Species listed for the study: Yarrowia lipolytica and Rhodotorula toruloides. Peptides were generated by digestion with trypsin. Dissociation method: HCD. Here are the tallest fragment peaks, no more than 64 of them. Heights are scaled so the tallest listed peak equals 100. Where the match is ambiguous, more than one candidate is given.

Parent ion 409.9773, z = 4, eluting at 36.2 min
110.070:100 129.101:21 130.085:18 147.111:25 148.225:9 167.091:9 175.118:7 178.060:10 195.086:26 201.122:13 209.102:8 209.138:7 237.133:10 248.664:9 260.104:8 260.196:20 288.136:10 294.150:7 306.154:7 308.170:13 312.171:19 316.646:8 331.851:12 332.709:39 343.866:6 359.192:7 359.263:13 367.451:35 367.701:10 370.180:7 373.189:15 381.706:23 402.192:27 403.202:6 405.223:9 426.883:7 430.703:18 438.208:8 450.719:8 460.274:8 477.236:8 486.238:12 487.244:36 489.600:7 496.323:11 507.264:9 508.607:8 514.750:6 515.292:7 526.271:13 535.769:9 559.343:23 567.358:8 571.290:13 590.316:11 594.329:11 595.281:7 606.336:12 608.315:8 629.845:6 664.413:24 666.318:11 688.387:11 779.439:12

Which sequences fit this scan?
1. LGHAASAHIDPAHVLK (confident, 99%)

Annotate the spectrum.
110.070 immonium H; 129.101 y1-H2O; 130.085 y1-NH3; 147.111 y1; 167.091 internal GH-CO; 195.086 internal GH; 209.102 internal HA; 209.138 internal HV-CO; 237.133 internal HV; 248.664 y4++; 260.196 y2; 306.154 internal PAH; 308.170 b3; 332.709 y6++; 343.866 y9+++; 359.263 y3; 367.451 y14++++; 367.701 y14++++ 13C; 373.189 b8++; 381.706 y7-NH3++; 405.223 internal PAHV; 426.883 b13+++; 487.244 b10++; 489.600 y14+++; 496.323 y4; 508.607 y15+++; 515.292 y9++; 535.769 b11++; 567.358 y5; 571.290 b12++; 594.329 y11++; 608.315 b7; 629.845 y12++; 664.413 y6; 779.439 y7